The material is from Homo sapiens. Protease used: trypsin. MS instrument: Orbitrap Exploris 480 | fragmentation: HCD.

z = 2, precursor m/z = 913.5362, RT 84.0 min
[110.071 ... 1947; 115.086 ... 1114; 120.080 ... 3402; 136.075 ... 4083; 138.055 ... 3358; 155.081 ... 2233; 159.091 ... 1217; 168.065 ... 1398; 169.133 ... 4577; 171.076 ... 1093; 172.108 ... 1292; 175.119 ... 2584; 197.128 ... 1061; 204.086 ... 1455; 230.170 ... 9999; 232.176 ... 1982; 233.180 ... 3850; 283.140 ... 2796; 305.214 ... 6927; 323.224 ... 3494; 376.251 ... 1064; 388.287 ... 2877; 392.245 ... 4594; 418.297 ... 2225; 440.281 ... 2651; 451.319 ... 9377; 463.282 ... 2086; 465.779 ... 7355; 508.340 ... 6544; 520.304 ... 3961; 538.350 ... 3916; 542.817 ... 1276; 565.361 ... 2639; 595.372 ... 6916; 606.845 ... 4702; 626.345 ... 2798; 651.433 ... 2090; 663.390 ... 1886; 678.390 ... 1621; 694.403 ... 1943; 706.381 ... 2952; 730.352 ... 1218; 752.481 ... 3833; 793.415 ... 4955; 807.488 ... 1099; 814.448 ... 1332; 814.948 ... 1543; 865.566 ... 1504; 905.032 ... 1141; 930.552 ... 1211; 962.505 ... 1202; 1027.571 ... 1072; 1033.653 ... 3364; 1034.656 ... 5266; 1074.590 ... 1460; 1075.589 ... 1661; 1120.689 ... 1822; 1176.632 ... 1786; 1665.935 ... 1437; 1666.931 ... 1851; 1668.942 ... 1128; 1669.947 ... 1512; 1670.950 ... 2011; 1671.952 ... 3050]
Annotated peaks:
y1	451.319
y2	538.350
y3	651.433
y4	752.481
y5	865.566
y7	1033.653
y8	1120.689
b1	392.245
b2	520.304
b3	706.381
b4	793.415
b7	1074.590
a3	678.390
imm. W	159.091
tag ion	305.214
b7 iso1	1075.589
Rank 1: [+304.2071]-SQWSPALTISK[+304.2071]
Estimated probability: 99%
Other contenders: n/a
Modified residues: a TMTpro tag on the N-terminus and a TMTpro tag on K11
Precursor mass error: -0.9 ppm
Intensity explained: 30%
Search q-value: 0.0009
Measured neutral mass: 1825.058 Da